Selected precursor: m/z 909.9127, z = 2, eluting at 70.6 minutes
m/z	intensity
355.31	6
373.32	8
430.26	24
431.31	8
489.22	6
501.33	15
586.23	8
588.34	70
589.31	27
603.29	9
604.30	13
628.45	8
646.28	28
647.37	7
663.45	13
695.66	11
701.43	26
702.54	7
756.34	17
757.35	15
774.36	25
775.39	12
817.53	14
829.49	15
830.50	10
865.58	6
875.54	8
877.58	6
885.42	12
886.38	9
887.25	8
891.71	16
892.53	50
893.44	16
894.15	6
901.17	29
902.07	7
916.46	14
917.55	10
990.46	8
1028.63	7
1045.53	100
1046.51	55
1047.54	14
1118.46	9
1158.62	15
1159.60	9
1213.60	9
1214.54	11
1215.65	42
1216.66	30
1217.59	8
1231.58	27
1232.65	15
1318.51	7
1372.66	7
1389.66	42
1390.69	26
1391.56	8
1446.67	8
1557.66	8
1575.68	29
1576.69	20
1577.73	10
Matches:
* GQDEC[Propionamide]GIESQISAGEPK | high, 90%
Error: +0.4 ppm | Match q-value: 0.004 | Residues the ladder does not order: G1-Q2, D3-E4, A13-G14, P16-K17
Labelled peaks:
355.31	y3-18
373.32	y3
430.26	y4 or b4
501.33	y5
586.23	b5-18
588.34	y6
589.31	y6 isotope
604.30	b5
695.66	y13^2
701.43	y7
702.54	y7 isotope
756.34	b7-18
774.36	b7
775.39	b7 isotope
817.53	y15^2
829.49	y8
830.50	y8 isotope
885.42	b8-18
901.17	prec-18^2
916.46	y9
917.55	y9 isotope
990.46	b9
1028.63	y10-17
1045.53	y10
1046.51	y10 isotope
1118.46	b10
1158.62	y11
1159.60	y11 isotope
1213.60	b11-18
1214.54	b11-17
1215.65	y12
1216.66	y12 isotope
1231.58	b11
1232.65	b11 isotope
1318.51	b12
1389.66	y13 or b13
1446.67	b14
1557.66	b15-18
1575.68	b15
1576.69	b15 isotope

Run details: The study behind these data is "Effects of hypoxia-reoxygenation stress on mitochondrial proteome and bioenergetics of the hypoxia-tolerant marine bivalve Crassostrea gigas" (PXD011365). Sample from Magallana gigas. Sample conditions: material: gill mitochondria; extract: phosphoprotein-enriched mitochondrial proteins. The proteins underwent trypsin digestion. Peptide fragmentation: CID. Fragment tolerance: 0.5 m/z.